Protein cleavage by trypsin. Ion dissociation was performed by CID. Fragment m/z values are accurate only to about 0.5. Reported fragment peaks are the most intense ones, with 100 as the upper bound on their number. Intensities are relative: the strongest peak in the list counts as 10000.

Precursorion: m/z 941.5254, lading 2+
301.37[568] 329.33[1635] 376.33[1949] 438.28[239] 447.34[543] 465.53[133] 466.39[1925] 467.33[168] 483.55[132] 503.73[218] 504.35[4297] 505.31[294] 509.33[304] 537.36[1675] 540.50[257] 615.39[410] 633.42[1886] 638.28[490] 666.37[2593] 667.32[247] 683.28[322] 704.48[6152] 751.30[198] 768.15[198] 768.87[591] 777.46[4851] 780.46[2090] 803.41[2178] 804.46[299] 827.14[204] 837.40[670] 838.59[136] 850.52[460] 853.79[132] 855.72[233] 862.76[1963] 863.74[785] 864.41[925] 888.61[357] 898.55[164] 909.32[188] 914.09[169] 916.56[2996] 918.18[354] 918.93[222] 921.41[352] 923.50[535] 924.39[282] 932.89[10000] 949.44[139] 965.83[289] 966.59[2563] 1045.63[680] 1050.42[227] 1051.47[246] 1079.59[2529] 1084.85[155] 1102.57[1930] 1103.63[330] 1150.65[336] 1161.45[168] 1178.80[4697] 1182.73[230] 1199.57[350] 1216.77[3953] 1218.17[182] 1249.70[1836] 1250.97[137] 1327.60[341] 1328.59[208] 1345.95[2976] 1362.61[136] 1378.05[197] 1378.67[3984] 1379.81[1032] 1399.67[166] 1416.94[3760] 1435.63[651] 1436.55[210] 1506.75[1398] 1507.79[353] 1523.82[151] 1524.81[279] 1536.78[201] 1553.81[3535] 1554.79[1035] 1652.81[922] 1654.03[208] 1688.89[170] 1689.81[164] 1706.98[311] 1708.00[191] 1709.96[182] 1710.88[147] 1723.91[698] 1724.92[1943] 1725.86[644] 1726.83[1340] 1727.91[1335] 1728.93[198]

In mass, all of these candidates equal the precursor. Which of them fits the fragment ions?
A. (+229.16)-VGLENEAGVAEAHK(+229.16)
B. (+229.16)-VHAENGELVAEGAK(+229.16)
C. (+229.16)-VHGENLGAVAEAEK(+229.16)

Final answer: B, (+229.16)-VHAENGELVAEGAK(+229.16). b and y ions matched: 5 for A, 29 for B and 11 for C.

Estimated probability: 0.99
Peaks accounted for:
m/z 301.37: a1
m/z 329.33: b1
m/z 376.33: y1
m/z 438.28: a2
m/z 447.34: y2
m/z 466.39: b2
m/z 467.33: b2+i
m/z 504.35: y3
m/z 505.31: y3+i
m/z 509.33: a3
m/z 537.36: b3
m/z 615.39: y4-H2O
m/z 633.42: y4
m/z 666.37: b4
m/z 667.32: b4+i
m/z 704.48: y5
m/z 777.46: y13^2
m/z 780.46: b5
m/z 803.41: y6
m/z 804.46: y6+i
m/z 837.40: b6
m/z 838.59: b6+i
m/z 898.55: y7-H2O
m/z 916.56: y7
m/z 932.89: prec-H2O^2
m/z 966.59: b7
m/z 1045.63: y8
m/z 1079.59: b8
m/z 1102.57: y9
m/z 1103.63: y9+i
m/z 1150.65: a9
m/z 1178.80: b9
m/z 1216.77: y10
m/z 1249.70: b10
m/z 1345.95: y11
m/z 1378.67: b11
m/z 1379.81: b11+i
m/z 1416.94: y12
m/z 1435.63: b12
m/z 1436.55: b12+i
m/z 1506.75: b13
m/z 1507.79: b13+i
m/z 1536.78: y13-NH3
m/z 1553.81: y13
m/z 1554.79: y13+i